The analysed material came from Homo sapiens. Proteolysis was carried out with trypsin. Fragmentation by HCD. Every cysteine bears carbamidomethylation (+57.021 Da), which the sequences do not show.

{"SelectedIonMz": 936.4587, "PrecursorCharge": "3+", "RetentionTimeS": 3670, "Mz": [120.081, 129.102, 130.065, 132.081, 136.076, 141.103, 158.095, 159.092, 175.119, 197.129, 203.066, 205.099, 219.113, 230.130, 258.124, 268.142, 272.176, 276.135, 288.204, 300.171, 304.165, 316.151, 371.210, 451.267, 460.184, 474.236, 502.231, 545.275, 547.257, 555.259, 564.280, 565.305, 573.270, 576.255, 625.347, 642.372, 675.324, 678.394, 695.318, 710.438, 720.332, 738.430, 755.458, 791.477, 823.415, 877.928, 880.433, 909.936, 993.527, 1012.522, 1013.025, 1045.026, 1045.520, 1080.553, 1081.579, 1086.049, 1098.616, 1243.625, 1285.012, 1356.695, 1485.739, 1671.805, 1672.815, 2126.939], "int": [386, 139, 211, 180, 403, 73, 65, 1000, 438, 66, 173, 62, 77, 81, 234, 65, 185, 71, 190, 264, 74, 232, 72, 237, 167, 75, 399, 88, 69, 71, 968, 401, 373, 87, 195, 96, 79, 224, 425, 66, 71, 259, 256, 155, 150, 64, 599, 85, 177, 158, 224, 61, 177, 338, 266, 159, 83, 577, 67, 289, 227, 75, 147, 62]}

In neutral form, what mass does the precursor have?
Taking the proton mass 1.00728 off the m/z and then multiplying by 3 gives 2806.354 Da.

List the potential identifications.
SDIWAFGVLM[Oxidation]WEIYSLGKMPYER
Est. probability: 99%

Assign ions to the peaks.
y1	175.119
y2	304.165
y4	564.280
y5	695.318
y6	823.415
y7	880.433
y8	993.527
y9	1080.553
y10	1243.625
y11	1356.695
y12	1485.739
y13	1671.805
y14 2+	909.936
b2	203.066
b3	316.151
b4	502.231
b5	573.270
b6	720.332
y1-NH3	158.095
y4-NH3	547.257
b5-H2O	555.259
a4	474.236
a5	545.275
int. FG	205.099
int. AF	219.113
int. WA-CO	230.130
int. WA	258.124
int. IW-CO	272.176
int. AFG	276.135
int. IW	300.171
int. IWA	371.210
immonium F	120.081
immonium Y	136.076
immonium W	159.092
y13 iso1	1672.815

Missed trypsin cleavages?
Yes; the enzyme missed 1, after K18.

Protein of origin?
Tyrosine-protein kinase BTK (BTK, Q06187), residues 578 to 600.